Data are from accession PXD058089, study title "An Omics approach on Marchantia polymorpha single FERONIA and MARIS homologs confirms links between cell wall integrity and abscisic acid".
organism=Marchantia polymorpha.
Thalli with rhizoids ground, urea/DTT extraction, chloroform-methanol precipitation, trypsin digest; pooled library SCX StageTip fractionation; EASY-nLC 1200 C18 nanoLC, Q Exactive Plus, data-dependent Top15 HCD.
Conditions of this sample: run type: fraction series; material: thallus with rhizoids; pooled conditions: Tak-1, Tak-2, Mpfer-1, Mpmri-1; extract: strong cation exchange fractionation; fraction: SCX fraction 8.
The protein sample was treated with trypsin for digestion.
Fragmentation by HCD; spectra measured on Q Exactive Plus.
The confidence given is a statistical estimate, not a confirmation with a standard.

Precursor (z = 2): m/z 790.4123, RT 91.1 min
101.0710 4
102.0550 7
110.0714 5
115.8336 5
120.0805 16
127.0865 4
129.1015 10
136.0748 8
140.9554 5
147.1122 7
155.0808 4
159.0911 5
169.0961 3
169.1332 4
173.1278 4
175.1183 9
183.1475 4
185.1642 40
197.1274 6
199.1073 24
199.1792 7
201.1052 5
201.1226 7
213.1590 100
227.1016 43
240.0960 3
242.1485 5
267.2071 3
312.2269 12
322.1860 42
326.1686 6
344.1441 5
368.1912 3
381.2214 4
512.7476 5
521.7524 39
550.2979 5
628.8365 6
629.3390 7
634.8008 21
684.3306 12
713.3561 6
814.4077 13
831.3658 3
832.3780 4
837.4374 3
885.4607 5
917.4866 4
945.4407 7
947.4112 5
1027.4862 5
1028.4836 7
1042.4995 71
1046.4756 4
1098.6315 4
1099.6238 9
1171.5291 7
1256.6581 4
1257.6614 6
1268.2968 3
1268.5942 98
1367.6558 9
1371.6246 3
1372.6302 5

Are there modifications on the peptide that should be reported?
Nope.

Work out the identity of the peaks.
175.1183: y1
322.1860: y2
550.2979: y4
713.3561: y5
814.4077: y6
945.4407: y7
1042.4995: y8
521.7524: y8(2+)
1268.5942: y10
634.8008: y10(2+)
1367.6558: y11
684.3306: y11(2+)
213.1590: b2
312.2269: b3
512.7476: y8-18(2+)
185.1642: a2
169.1332: int VP-28
197.1274: int VP
199.1073: int PE-28
227.1016: int PE
326.1686: int VPE
102.0550: Imm-E
120.0805: Imm-F
136.0748: Imm-Y

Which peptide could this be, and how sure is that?
IVVPEPMTYLDFR
Reliability: very strong, 99%

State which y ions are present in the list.
y1, y2, y4, y5, y6, y7, y8, y10 and y11.